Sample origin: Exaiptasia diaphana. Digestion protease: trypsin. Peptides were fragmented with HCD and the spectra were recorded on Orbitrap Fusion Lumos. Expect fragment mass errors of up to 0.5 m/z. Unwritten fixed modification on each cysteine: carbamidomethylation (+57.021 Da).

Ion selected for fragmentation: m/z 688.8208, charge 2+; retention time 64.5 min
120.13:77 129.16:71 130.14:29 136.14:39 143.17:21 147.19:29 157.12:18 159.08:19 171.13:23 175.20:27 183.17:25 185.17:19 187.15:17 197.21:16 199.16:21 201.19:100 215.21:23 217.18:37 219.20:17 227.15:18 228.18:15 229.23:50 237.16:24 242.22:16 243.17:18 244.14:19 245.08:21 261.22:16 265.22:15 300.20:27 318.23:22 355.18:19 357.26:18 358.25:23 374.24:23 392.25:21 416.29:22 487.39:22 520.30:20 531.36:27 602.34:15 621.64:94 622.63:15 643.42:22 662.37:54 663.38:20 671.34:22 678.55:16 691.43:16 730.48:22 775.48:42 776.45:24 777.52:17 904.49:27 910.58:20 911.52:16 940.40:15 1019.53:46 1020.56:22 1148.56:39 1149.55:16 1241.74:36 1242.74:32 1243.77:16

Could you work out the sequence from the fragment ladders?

The neutral mass calculated from the precursor m/z 688.8208 and charge 2+ is 1375.627 Da.

Starting from water plus a proton (19.018), the y series reads from the C-terminus:
y1 175.20: +156.18 = R
y3 416.29: +241.09 = a gap (could be K/Q + L/I, in either order)
y4 531.36: +115.07 = D
y5 662.37: +131.01 = M
y6 775.48: +113.11 = L/I
y7 904.49: +129.01 = E
y8 1019.53: +115.04 = D
y9 1148.56: +129.03 = E
Subtracting the last y ion from MH+: 228.07 = a gap (could be D + L/I, or E + V, or M + P, or N + N, in either order)

b ions in order from the N-terminus, measured from a proton (1.007):
b2 229.23: +228.22 = a gap (could be D + L/I, or E + V, or M + P, or N + N, in either order)
b3 358.25: +129.02 = E
b5 602.34: +244.09 = a gap (could be D + E, or F + P, or L/I + M, or M(+15.99) + P, in either order)

The steps fix <gap 228.22>EDELMD<gap 241.09>R, where a mass stands for residues that they leave open. L is written for L/I.

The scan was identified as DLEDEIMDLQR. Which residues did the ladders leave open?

Gap 228.22 -> DL (228.111)
Gap 241.09 -> LQ (241.143)
The peptide's calculated mass is 1375.629 Da.

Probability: 0.99
Peak labels: {"a2": 201.19, "y5": 662.37, "b2": 229.23, "y8": 1019.53, "y6": 775.48, "y9": 1148.56, "y1": 175.20, "y4": 531.36, "y7": 904.49, "y6 iso1": 776.45, "b3": 358.25, "y8 iso1": 1020.56, "y3": 416.29, "y5 iso1": 663.38, "y1-18": 157.12, "y9 iso1": 1149.55, "b5": 602.34}